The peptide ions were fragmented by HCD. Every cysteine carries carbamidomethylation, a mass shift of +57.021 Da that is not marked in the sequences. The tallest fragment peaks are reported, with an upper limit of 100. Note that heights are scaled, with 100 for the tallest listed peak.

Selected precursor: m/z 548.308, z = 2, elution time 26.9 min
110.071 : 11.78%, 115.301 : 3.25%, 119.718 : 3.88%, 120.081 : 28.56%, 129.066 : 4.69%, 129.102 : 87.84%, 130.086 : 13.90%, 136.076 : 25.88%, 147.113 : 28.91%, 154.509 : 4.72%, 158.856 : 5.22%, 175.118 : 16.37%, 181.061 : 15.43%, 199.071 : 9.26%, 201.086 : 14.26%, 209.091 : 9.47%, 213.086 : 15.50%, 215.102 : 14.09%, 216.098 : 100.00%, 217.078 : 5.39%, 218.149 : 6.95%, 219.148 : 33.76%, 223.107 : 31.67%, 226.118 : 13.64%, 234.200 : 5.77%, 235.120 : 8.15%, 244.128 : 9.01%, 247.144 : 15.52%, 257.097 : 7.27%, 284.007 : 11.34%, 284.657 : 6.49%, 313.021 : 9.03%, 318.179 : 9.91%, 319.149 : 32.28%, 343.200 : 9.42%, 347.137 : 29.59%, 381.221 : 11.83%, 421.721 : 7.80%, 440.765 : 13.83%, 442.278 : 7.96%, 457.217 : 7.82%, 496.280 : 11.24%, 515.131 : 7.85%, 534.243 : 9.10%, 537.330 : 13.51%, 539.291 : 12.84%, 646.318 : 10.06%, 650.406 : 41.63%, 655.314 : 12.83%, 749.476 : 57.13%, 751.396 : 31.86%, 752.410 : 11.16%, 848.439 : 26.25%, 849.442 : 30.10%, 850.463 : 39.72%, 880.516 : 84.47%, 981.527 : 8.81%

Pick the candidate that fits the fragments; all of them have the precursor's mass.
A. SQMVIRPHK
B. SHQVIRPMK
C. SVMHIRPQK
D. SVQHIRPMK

(A)

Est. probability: 0.99
Fragment ions: 110.071 (immonium H), 129.102 (y1-H2O), 130.086 (y1-NH3), 147.113 (y1), 199.071 (b2-NH3), 216.098 (b2), 235.120 (int(PH)), 347.137 (b3), 381.221 (y3), 440.765 (y7 2+), 496.280 (y8-NH3 2+), 650.406 (y5), 749.476 (y6), 880.516 (y7)